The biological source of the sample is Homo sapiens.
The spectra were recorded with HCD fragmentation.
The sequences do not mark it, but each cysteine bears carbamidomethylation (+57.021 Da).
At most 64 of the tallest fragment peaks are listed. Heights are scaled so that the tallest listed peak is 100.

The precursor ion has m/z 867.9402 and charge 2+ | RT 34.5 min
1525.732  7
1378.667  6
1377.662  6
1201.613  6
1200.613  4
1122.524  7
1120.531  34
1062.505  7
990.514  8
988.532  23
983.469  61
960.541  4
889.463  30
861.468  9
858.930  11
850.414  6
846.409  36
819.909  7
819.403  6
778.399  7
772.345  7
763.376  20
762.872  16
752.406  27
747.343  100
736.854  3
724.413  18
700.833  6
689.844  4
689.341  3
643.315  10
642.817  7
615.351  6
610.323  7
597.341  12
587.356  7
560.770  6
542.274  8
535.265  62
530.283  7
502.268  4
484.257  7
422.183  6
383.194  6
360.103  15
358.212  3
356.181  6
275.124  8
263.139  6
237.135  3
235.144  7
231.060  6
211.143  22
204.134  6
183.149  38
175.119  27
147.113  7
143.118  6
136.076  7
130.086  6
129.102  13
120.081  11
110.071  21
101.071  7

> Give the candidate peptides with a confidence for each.
- PIFGSLHHVPDLSCR (confident, 99%)

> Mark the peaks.
imm(H) 110.071, imm(F) 120.081, y1 175.119, a2 183.149, b2 211.143, int HV 237.135, int HH 275.124, b3 358.212, y3 422.183, b5-H2O 484.257, b5 502.268, y4 535.265, y9^2 560.770, a6 587.356, b6-H2O 597.341, b6 615.351, y12^2 689.341, y12^2 M+1 689.844, a7 724.413, y6 747.343, b7 752.406, y13^2 762.872, y13^2 M+1 763.376, y14^2 819.403, y14^2 M+1 819.909, y7 846.409, parent-H2O^2 858.930, a8 861.468, b8 889.463, a9 960.541, y8 983.469, b9 988.532, y9 1120.531, b11 1200.613, y12 1377.662, y12 M+1 1378.667

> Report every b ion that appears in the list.
b2, b3, b5, b6, b7, b8, b9 and b11.